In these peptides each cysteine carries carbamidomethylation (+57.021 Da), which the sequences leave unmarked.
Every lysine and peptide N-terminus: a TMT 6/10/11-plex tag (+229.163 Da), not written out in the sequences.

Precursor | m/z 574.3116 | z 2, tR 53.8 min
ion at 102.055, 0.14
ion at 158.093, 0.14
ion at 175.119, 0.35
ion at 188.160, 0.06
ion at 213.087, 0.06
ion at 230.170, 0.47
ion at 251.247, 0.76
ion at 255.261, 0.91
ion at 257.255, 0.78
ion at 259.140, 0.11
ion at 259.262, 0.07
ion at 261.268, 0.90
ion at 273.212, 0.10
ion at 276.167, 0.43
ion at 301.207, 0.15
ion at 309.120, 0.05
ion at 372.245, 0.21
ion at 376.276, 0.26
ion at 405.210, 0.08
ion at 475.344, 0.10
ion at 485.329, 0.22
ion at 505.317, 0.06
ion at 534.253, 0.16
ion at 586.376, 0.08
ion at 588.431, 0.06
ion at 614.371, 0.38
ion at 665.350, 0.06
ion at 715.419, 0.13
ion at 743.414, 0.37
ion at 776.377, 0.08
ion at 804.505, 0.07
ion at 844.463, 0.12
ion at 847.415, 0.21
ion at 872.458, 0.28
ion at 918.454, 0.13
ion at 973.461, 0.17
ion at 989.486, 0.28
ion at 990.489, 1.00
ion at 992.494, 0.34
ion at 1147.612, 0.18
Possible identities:
#1 AALEEETR, probability 0.99
Monoisotopic mass: 1146.6084 Da
Explained intensity: 42%
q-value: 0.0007
Neutral mass: 1146.609 Da
Assignments:
ion at 102.055, 0.14 = immonium E
ion at 158.093, 0.14 = y1-NH3
ion at 175.119, 0.35 = y1
ion at 188.160, 0.06 = ?
ion at 213.087, 0.06 = ?
ion at 230.170, 0.47 = intact tag
ion at 251.247, 0.76 = ?
ion at 255.261, 0.91 = ?
ion at 257.255, 0.78 = ?
ion at 259.140, 0.11 = y2-NH3
ion at 259.262, 0.07 = ?
ion at 261.268, 0.90 = ?
ion at 273.212, 0.10 = a1
ion at 276.167, 0.43 = y2
ion at 301.207, 0.15 = b1
ion at 309.120, 0.05 = ?
ion at 372.245, 0.21 = b2
ion at 376.276, 0.26 = ?
ion at 405.210, 0.08 = y3
ion at 475.344, 0.10 = ?
ion at 485.329, 0.22 = b3
ion at 505.317, 0.06 = ?
ion at 534.253, 0.16 = y4
ion at 586.376, 0.08 = a4
ion at 588.431, 0.06 = ?
ion at 614.371, 0.38 = b4
ion at 665.350, 0.06 = ?
ion at 715.419, 0.13 = a5
ion at 743.414, 0.37 = b5
ion at 776.377, 0.08 = y6
ion at 804.505, 0.07 = ?
ion at 844.463, 0.12 = a6
ion at 847.415, 0.21 = y7
ion at 872.458, 0.28 = b6
ion at 918.454, 0.13 = ?
ion at 973.461, 0.17 = ?
ion at 989.486, 0.28 = ?
ion at 990.489, 1.00 = ?
ion at 992.494, 0.34 = ?
ion at 1147.612, 0.18 = precursor

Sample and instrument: Sample: Mytilus galloprovincialis. Sample conditions: run type: fraction series; material: gills; mixed conditions: control, solvent control (acetone) and TDCPP 10 µg/L at 7 and 28 days; extract: high pH reversed-phase peptide fraction; fraction: fraction 1. The proteins had been digested by trypsin. Data acquired on LTQ Orbitrap Elite.